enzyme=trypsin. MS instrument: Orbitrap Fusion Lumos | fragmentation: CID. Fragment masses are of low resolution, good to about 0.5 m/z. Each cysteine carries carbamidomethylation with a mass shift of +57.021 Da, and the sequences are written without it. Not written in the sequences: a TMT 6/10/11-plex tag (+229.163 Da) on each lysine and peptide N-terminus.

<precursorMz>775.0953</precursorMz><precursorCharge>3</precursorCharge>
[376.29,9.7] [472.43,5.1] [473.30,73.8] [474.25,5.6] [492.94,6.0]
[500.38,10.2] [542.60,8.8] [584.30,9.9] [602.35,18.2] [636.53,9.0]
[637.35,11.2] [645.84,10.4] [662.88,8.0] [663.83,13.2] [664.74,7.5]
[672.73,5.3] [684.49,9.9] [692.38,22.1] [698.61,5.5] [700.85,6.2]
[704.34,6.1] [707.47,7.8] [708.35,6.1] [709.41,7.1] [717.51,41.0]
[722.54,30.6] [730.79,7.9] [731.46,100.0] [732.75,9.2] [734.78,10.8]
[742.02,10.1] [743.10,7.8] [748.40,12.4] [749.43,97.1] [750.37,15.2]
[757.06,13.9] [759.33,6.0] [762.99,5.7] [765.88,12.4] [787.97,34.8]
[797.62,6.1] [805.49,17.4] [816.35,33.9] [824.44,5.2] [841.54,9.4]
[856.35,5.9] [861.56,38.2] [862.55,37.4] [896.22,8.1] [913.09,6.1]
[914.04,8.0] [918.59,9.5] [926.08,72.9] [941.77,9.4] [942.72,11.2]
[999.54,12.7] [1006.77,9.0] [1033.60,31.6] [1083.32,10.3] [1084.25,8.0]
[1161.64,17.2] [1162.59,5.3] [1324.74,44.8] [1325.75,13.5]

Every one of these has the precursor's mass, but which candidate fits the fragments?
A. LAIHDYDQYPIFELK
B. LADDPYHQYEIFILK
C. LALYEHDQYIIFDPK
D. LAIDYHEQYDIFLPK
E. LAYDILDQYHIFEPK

Chosen: E (LAYDILDQYHIFEPK).

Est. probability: 99%
Matched peaks: 376.29 -> y1+, 473.30 -> y2+, 474.25 -> y2+ isotope, 500.38 -> y6++, 584.30 -> y3-H2O+, 602.35 -> y3+, 645.84 -> y8++, 662.88 -> b9++, 692.38 -> b4+, 722.54 -> b10-H2O++, 731.46 -> b10++, 749.43 -> y4+, 750.37 -> y4+ isotope, 787.97 -> b11++, 805.49 -> b5+, 816.35 -> y11++, 861.56 -> b12++, 862.55 -> y5+, 918.59 -> b6+, 926.08 -> b13++, 999.54 -> y6+, 1033.60 -> b7+, 1161.64 -> b8+, 1324.74 -> b9+, 1325.75 -> b9+ isotope